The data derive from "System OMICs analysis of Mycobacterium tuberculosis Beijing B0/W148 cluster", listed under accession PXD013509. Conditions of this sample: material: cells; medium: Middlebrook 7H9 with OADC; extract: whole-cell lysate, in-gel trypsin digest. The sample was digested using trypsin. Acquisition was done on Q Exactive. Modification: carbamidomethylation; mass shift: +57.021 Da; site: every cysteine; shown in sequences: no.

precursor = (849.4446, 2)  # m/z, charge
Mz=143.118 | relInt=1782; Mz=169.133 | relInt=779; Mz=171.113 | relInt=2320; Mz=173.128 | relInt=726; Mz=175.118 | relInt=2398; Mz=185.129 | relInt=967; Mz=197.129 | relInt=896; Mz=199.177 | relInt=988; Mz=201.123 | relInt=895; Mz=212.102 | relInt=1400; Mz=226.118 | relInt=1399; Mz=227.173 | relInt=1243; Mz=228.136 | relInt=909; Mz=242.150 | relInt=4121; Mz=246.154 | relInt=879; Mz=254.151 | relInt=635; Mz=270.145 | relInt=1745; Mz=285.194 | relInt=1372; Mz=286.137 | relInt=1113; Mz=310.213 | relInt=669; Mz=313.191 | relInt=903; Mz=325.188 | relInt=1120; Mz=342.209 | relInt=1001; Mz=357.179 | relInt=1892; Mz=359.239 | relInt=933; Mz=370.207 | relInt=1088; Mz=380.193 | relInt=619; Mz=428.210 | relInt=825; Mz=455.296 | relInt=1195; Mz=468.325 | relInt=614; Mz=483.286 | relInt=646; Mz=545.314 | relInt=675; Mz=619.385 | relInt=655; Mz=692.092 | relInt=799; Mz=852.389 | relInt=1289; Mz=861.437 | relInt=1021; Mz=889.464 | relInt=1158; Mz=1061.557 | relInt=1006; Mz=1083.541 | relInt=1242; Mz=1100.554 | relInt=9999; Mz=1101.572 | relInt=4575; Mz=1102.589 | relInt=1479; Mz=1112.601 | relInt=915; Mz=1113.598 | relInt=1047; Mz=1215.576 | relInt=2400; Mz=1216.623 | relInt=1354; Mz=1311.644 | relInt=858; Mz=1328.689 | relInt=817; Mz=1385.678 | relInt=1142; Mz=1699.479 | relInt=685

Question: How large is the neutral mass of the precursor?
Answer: In daltons, 1696.875, from (m/z − 1.00728) × 2.

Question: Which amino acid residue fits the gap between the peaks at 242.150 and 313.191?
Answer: The distance between the peaks is 71.041, which fits the residue mass of alanine (A), 71.037.

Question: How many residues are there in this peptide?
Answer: Its length is 18 residues.

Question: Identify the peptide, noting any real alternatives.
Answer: GLAAGLDPNTATAGELAR
Probability correct: 0.99
Other possibilities: none

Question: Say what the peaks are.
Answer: 143.118 is a2+, 171.113 is b2+, 175.118 is y1+, 185.129 is internal LA, 212.102 is internal PN, 242.150 is b3+, 246.154 is y2+, 286.137 is internal GLD, 313.191 is b4+, 342.209 is y3-NH3+, 359.239 is y3+, 370.207 is b5+, 455.296 is a6+, 483.286 is b6+, 545.314 is y5+, 889.464 is y9+, 1083.541 is y11-NH3+, 1100.554 is y11+, 1215.576 is y12+, 1311.644 is y13-NH3+, 1328.689 is y13+, 1385.678 is y14+

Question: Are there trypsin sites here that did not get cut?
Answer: It has none.

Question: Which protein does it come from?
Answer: Hypoxic response protein 1 (hrp1, P9WJA3), residues 58 to 75.